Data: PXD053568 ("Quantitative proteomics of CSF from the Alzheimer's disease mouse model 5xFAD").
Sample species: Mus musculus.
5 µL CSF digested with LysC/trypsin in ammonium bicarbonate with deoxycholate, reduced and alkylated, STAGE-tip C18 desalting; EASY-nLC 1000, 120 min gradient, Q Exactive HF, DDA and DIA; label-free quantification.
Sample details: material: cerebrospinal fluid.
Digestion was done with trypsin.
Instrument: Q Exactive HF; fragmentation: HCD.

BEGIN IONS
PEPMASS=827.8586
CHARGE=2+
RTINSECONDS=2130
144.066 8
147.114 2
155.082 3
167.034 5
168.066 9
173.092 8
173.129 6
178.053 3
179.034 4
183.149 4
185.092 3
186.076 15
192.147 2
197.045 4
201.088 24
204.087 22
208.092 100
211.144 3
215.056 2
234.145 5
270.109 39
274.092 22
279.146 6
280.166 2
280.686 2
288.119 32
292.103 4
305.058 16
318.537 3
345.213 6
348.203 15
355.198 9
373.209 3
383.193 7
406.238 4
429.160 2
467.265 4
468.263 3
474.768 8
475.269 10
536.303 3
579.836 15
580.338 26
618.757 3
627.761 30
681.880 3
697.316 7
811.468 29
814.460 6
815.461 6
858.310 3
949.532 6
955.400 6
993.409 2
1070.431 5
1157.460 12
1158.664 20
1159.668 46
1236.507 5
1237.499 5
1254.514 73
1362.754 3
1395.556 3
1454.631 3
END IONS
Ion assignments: y1 (147.11); y2 (234.15); y6 (697.32); y8 (955.40); y9 (1070.43); y10 (1157.46); y11 (1254.51); y11²⁺ (627.76); y13 (1454.63); b2 (201.09); b3 (288.12); y11-H2O (1236.51); y11-H2O²⁺ (618.76); b3-H2O (270.11); b4-H2O (383.19); a2 (173.09); internal PSDE (429.16)
ID: AESLPSDEEGENYSK (0.99)
Modified residues: none
Molecular formula: C68H103N17O31
Calculated mass: 1653.7006 Da
Error: +1.2 ppm
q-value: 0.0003
From protein: Proenkephalin-A (Penk, P22005)
Position in protein: 239-253
Neutral mass: 1653.703 Da
Residues whose order the peaks leave open: A1-E2, G10-Y13